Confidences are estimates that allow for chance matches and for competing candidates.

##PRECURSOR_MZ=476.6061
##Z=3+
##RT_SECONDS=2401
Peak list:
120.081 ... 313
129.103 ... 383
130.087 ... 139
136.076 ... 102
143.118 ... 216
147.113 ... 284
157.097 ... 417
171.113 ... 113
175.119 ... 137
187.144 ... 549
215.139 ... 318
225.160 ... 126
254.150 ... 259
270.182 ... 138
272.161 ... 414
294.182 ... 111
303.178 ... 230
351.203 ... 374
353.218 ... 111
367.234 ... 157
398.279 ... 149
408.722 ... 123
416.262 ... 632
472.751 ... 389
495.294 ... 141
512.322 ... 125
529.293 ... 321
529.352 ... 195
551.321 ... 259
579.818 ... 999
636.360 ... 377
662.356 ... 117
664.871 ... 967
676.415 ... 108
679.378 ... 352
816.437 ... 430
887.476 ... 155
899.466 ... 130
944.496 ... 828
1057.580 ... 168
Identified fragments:
- 147.11: y_1 +K
- 294.18: y_2 +F
- 351.20: y_3 +G
- 551.32: y_5 +SI
- 679.38: y_6 +Q
- 816.44: y_7 +H
- 408.72: y_7^2+
- 887.48: y_8 +A
- 944.50: y_9 +G
- 472.75: y_9^2+
- 1057.58: y_10 +L
- 529.29: y_10^2+
- 579.82: y_11^2+ +T
- 636.36: y_12^2+ +I
- 664.87: y_13^2+ +G
- 157.10: b_2 +VG
- 270.18: b_3 +I
- 130.09: y_1-NH3
- 662.36: y_6-NH3
- 353.22: b_4-H2O
- 129.10: a_2
- 143.12: internal-GI-CO
- 171.11: internal-GI
- 187.14: internal-IT-CO
- 215.14: internal-IT
- 254.15: internal-GIT-H2O
- 272.16: internal-GIT
- 120.08: imm. F
Proposed sequence: VGITLGAHQSIGFK
Posterior probability: 99%
Explained intensity: 81%
Protein: Very long-chain specific acyl-CoA dehydrogenase, mitochondrial (ACADVL, P49748)
Location: 174-187
Precursor neutral mass: 1426.796 Da
Stretches of unproven order: S10-I11

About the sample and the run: Source species: Homo sapiens. Fragmentation by HCD.